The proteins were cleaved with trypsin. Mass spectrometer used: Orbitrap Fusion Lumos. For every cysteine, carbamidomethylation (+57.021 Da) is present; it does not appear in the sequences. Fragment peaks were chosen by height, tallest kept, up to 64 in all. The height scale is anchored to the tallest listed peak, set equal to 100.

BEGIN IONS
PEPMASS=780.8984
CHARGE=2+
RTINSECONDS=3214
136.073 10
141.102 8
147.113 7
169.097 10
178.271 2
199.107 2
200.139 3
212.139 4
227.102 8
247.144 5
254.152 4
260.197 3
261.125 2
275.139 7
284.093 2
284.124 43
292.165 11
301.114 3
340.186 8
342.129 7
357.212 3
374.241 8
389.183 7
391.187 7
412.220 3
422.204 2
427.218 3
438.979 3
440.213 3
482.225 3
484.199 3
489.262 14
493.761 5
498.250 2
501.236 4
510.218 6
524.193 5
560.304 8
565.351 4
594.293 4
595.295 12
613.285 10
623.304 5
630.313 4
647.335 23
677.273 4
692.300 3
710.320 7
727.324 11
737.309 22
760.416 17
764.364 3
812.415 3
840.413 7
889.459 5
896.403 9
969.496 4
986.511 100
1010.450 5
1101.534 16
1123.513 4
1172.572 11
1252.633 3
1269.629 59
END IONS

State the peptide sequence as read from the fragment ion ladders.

A neutral mass of 1559.782 Da follows from the precursor at m/z 780.8984 with charge 2+.

From a start of water plus a proton (19.018), the y ions read from the C-terminal end:
y1 147.113: +128.095 = K
y2 260.197: +113.084 = L/I
y3 374.241: +114.044 = N
y4 489.262: +115.021 = D
y5 560.304: +71.042 = A
y6 647.335: +87.031 = S
y7 760.416: +113.081 = L/I
y8 889.459: +129.043 = E
y9 986.511: +97.052 = P
y10 1101.534: +115.023 = D
y11 1172.572: +71.038 = A
y12 1269.629: +97.057 = P
From the last y ion to the whole peptide (MH+): 291.16 = a gap (could be K + Y, in either order)

Result: (291.16 Da)PADPELSADNLK, incomplete where a mass is shown. L stands for leucine or isoleucine, which have the same mass.

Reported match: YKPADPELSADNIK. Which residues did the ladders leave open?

291.16 Da is YK, whose residues add up to 291.158.
The peptide's calculated mass is 1559.783 Da.

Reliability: secure, 99%
Explained peaks: 986.51 = y9, 1269.63 = y12, 284.12 = int(PAD), 647.34 = y6, 760.42 = y7, 1101.53 = y10, 489.26 = y4, 1172.57 = y11, 292.17 = b2, 613.29 = int(PELSAD), 136.07 = imm. Y, 169.10 = int(PA), 141.10 = int(PA-CO), 374.24 = y3, 227.10 = int(PE), 560.30 = y5, 340.19 = int(PEL), 147.11 = y1, 275.14 = b2-NH3, 342.13 = int(DPE), 510.22 = int(PADPE), 493.76 = y9²⁺, 623.30 = int(PADPEL), 889.46 = y8, 969.50 = y9-NH3, 630.31 = y6-NH3, 357.21 = y3-NH3, 260.20 = y2, 427.22 = int(PELS), 301.11 = int(ADN), 412.22 = int(KPAD), 199.11 = int(PE-CO)